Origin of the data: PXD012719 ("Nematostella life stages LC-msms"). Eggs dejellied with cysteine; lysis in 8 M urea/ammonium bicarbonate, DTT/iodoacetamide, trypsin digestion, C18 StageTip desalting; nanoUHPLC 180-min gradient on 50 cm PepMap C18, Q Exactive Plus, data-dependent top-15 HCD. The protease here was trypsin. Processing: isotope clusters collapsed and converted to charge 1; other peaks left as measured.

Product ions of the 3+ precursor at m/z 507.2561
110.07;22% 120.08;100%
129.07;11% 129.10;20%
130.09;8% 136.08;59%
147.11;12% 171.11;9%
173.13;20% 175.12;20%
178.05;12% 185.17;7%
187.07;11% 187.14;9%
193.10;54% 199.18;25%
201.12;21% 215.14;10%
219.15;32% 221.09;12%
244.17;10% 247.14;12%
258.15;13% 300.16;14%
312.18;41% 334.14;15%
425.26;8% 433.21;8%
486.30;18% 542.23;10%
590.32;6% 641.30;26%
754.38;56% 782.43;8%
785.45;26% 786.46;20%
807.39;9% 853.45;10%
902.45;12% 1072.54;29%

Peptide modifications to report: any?
No modification to report.

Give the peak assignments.
175.12  y1 +R
312.18  y2 +H
542.23  y4 +DD
641.30  y5 +V
754.38  y6 +I
853.45  y7 +V
221.09  b2 +GY
193.10  a2
171.11  int. IG
187.07  int. GE
219.15  int. FV-CO
247.14  int. FV
300.16  int. IGE
334.14  int. GEF
433.21  int. GEFV
110.07  imm(H)
120.08  imm(F)
136.08  imm(Y)

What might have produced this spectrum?
GYIGEFVIVDDHR
P(correct): 99%

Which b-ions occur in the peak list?
b2.

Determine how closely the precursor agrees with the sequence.
Error in ppm: -0.1 (calculated m/z 507.2562).

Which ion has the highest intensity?
You are looking at imm(F) at m/z 120.08, which corresponds to the immonium ion of phenylalanine.

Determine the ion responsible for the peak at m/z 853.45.
Ion: y7. m/z: 853.45. Corresponds to the last 7 residues (VIVDDHR), charge 1+.